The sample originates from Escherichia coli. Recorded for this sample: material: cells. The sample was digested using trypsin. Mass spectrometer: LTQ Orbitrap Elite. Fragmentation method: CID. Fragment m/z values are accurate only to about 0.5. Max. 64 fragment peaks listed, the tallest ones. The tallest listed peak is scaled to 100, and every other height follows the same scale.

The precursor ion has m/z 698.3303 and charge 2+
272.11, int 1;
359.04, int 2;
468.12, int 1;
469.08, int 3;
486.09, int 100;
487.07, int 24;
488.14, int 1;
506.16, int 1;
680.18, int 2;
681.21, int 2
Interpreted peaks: 272.11 y2 | 359.04 y3 | 506.16 y4
Leading candidate: MVEQC[+57.0215]LEFSPR - very likely, 90%
Monoisotopic mass: 1394.6323 Da
Mass error: +9.9 ppm
Protein: 1-deoxy-D-xylulose 5-phosphate reductoisomerase (dxr, Q8X8Y1)
Taxon: Escherichia coli
Residues whose order the peaks leave open: M1-E7, P10-R11